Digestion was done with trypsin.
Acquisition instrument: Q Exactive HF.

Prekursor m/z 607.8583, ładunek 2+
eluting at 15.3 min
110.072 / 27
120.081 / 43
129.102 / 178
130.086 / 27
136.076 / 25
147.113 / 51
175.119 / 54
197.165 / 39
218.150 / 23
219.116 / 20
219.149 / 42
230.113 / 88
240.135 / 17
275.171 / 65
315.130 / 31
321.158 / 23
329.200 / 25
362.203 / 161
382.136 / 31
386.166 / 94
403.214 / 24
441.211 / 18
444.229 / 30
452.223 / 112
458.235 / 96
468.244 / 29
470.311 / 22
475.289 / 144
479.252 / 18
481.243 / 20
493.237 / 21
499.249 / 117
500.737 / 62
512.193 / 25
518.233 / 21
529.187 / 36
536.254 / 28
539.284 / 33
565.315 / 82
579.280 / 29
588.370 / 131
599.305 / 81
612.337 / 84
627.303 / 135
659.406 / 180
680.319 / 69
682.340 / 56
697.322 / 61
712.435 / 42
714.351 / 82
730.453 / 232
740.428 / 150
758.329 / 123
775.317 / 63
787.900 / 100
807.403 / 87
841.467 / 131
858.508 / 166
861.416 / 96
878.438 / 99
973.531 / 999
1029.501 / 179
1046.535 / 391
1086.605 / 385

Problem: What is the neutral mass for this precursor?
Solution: The calculation (m/z − 1.00728) × 2 returns 1213.702 Da.

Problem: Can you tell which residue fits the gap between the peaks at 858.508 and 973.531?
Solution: Between the peaks lies a gap of 115.023, matching aspartate (D), for which the residue mass is 115.027.

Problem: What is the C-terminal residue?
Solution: Lysine (K)

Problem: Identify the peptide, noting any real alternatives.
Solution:
1. KIDQAALLSGAK, 99%

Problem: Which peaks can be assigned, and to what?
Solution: [(129.102, "y1-H2O"), (130.086, "y1-NH3"), (147.113, "y1"), (218.150, "y2"), (275.171, "y3"), (315.130, "int. DQA"), (362.203, "y4"), (386.166, "int. DQAA"), (468.244, "b4-NH3"), (475.289, "y5"), (539.284, "b5-NH3"), (588.370, "y6"), (659.406, "y7"), (712.435, "y8-H2O"), (730.453, "y8"), (740.428, "b7"), (858.508, "y9"), (973.531, "y10"), (1086.605, "y11")]

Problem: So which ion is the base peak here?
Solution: The ion y10 gives the peak at m/z 973.531; it corresponds to the last 10 residues (DQAALLSGAK), charge 1+.

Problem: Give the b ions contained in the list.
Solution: b7.

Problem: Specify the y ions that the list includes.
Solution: y1, y2, y3, y4, y5, y6, y7, y8, y9, y10 and y11.